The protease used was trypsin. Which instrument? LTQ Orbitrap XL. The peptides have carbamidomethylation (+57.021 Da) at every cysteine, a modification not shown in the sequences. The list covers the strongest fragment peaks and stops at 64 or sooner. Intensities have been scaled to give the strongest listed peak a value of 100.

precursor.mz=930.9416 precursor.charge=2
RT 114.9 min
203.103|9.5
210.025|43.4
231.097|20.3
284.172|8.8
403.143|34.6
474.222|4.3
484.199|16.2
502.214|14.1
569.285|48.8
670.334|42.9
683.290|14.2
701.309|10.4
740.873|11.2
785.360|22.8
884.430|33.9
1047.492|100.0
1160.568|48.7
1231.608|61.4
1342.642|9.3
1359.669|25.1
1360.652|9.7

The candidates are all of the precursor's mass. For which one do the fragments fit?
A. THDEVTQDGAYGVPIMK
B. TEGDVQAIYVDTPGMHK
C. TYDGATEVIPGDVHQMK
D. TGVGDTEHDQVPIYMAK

(B)
Count of matched b and y ions: 1 for A, 13 for B, 1 for C and 0 for D.

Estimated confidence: 0.99
Fragment matches: 1047.49: y9 | 1231.61: y11 | 569.29: y5 | 1160.57: y10 | 670.33: y6 | 403.14: b4 | 884.43: y8 | 1359.67: y12 | 785.36: y7 | 231.10: b2 | 484.20: b5-H2O | 502.21: b5 | 701.31: b7 | 203.10: a2 | 1342.64: y12-NH3 | 284.17: y2 | 474.22: a5